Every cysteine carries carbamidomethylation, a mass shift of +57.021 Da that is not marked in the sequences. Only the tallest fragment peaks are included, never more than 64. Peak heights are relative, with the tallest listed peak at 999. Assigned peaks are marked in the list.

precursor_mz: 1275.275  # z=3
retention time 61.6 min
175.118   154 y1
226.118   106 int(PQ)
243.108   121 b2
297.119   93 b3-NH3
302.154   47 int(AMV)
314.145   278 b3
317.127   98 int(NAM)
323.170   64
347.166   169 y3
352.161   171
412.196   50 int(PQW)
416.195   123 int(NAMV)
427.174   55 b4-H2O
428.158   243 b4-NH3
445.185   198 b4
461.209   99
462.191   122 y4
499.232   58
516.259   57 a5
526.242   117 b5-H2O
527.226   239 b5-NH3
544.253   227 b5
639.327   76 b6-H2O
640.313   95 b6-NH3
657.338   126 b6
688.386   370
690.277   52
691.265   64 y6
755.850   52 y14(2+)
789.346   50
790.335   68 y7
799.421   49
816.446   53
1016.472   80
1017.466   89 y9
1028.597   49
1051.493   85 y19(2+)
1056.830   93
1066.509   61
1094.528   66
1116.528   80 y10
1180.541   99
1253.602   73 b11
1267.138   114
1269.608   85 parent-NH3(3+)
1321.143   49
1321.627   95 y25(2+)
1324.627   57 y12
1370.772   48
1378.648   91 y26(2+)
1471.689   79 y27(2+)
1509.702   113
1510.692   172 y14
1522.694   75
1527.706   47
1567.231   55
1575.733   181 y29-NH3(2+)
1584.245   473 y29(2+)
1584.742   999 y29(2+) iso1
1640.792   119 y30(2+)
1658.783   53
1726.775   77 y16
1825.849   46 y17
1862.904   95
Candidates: {"QNAMVLPQWNANANAVLYVTDGEAHVQVVNDN(deam)GDR": "95%"}
Elemental formula: C163H251N49O56S; Monoisotopic mass: 3822.8020 Da; Matched intensity: 74%; Backbone bonds with an ion: 21 of 34; Residues whose order the peaks leave open: Q1-N2, P7-Q8, N12-V16, L17-Y18, T20-D21, G22-E23, A24-H25, Q27-V28, N30-D31, G33-D34

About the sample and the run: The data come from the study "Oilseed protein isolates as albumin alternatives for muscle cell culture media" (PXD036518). Experimental condition: organism: Brassica napus; material: rapeseed protein isolate; extract: alkaline extraction, acid precipitation, soluble at pH 7.2, ultrafiltration 3 kDa. Digested with trypsin. Instrument: Orbitrap Exploris 480 (fragmentation by HCD).